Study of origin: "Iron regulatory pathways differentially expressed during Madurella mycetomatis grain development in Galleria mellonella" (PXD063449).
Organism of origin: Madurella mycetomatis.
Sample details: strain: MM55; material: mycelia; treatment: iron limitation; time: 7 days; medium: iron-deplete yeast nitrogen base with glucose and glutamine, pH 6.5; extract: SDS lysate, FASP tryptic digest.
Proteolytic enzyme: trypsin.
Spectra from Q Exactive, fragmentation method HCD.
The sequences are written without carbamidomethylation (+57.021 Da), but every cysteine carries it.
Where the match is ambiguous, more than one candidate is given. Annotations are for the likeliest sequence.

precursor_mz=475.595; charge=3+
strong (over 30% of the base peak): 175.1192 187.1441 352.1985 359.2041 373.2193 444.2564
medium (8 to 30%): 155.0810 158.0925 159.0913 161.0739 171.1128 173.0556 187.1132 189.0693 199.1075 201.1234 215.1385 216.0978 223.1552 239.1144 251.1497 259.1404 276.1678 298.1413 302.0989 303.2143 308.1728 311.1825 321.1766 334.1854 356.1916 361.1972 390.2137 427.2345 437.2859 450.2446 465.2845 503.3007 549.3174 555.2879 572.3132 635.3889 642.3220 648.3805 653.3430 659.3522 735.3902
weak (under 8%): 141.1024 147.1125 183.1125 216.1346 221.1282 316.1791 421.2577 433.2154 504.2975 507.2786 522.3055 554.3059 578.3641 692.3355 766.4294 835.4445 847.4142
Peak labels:
m/z 175.1192: y(1)
m/z 276.1678: y(2)
m/z 373.2193: y(3)
m/z 187.1132: y(3)^2+
m/z 444.2564: y(4)
m/z 572.3132: y(5)
m/z 659.3522: y(6)
m/z 847.4142: y(8)
m/z 215.1385: b(2)
m/z 352.1985: b(3)
m/z 465.2845: b(4)
m/z 578.3641: b(5)
m/z 635.3889: b(6)
m/z 766.4294: b(7)
m/z 427.2345: b(8)^2+
m/z 158.0925: y(1)-NH3
m/z 259.1404: y(2)-NH3
m/z 356.1916: y(3)-NH3
m/z 554.3059: y(5)-H2O
m/z 555.2879: y(5)-NH3
m/z 642.3220: y(6)-NH3
m/z 321.1766: y(6)-H2O^2+
m/z 334.1854: b(3)-H2O
m/z 835.4445: b(8)-H2O
m/z 187.1441: a(2)
m/z 437.2859: a(4)
m/z 161.0739: internal GM-CO
m/z 171.1128: internal LG
m/z 189.0693: internal GM
m/z 199.1075: internal PT
m/z 216.0978: internal SQ
m/z 223.1552: internal HL-CO
m/z 239.1144: internal TH
m/z 251.1497: internal HL
m/z 421.2577: internal HLLG
Top candidate: LTHLLGMSQAPTR
Match confidence: 0.99
Calculated mass: 1423.7606 Da
Intensity explained: 69%
Cleavages seen: 11 of 12
Protein: Eukaryotic translation initiation factor 3 subunit A (TIF32, A0A175VX97)
Protein positions: 408-420
Neutral mass: 1423.763 Da
Residues whose order the peaks leave open: L1-T2